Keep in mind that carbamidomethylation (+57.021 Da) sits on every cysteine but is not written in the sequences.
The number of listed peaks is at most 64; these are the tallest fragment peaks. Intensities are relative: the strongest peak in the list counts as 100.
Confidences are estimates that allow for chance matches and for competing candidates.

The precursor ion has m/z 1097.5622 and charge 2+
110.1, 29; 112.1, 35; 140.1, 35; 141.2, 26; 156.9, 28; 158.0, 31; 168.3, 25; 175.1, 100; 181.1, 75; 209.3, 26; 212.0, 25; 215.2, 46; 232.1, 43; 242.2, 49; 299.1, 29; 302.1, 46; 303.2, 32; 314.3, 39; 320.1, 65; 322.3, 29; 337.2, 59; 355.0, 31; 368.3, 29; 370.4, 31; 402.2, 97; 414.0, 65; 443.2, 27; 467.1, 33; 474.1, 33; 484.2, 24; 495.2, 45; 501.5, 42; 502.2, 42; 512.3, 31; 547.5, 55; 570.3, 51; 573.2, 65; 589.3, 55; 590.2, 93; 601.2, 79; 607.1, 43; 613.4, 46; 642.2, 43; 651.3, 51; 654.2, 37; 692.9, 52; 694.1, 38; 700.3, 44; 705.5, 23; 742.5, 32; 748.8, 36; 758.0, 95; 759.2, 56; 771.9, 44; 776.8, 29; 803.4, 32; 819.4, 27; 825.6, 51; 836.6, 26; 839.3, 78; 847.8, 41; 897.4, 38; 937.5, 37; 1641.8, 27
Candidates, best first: {"RPLQGVANQEPSNCAAVAVGR": 0.99}
Mods: only the fixed ones
Chemical formula: C90H152N32O30S
Monoisotopic mass: 2193.1073 Da
Share of listed intensity explained: 20%
Cleavages seen: 9 of 20
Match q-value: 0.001
Order not shown by the fragments: R1-Q4, G5-V6, A7-N8, Q9-N13, A18-V19
Labelled peaks:
ion	m/z
y1	175.1
y2	232.1
y4	402.2
y5	501.5
y8	803.4
b4	495.2
b6	651.3
b8	836.6
b14^2	776.8
y1-18	156.9
y5-17	484.2
b7-17	705.5
b8-17	819.4

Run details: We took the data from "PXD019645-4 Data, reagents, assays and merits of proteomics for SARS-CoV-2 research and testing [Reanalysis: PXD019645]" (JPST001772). Enzyme: trypsin. MS/MS acquired on Orbitrap Fusion Lumos. Low-resolution MS/MS; allow 0.5 m/z on fragment masses.